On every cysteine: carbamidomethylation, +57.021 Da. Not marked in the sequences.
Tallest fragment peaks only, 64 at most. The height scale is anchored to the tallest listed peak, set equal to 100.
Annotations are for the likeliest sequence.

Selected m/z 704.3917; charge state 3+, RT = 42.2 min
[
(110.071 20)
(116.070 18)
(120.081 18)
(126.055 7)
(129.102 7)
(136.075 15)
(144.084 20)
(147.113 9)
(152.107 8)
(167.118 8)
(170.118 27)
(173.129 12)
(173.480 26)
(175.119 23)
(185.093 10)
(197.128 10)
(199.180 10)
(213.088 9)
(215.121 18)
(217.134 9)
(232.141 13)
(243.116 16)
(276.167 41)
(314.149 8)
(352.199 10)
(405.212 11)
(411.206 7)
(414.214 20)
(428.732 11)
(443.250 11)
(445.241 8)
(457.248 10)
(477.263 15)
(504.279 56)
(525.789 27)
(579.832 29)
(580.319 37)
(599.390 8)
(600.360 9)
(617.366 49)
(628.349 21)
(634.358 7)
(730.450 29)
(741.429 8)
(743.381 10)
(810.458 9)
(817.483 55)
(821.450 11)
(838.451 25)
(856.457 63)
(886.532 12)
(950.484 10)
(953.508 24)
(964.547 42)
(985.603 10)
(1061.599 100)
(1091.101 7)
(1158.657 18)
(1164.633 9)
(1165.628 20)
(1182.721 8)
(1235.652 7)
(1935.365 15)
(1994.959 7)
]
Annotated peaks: 175.119: y1 +R, 276.167: y2 +T, 405.212: y3 +E, 504.279: y4 +V, 617.366: y5 +I, 730.450: y6 +L, 817.483: y7 +S, 964.547: y8 +F, 1061.599: y9 +P, 1158.657: y10 +P, 579.832: y10²⁺, 414.214: b3 +IYH, 628.349: b4 +K(hib), 741.429: b5 +L, 856.457: b6 +D, 428.732: b6²⁺, 953.508: b7 +P, 477.263: b7²⁺, 525.789: b8²⁺ +P, 838.451: b6-H2O, 185.093: internal DP-CO, 213.088: internal DP, 352.199: internal HK(hib), 443.250: internal K(hib)LD, 110.071: H immonium, 120.081: F immonium, 136.075: Y immonium
Candidates:
1. IYHK(hib)LDPPPFSLIVETR - 0.90
Modifications: hydroxyisobutyrylation on K4; Elemental formula: C100H155N23O27; Calculated monoisotopic mass: 2110.1463 Da; Precursor error: +3.3 ppm; Matched intensity: 63%; Bond coverage: 14 of 16; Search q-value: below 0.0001; Protein match: Synaptojanin-1 (Synj1, Q8CHC4); Residues: 9-25

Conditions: Organism of origin: Mus musculus. enzyme=trypsin. Acquisition details: instrument Q Exactive Plus, fragmentation HCD.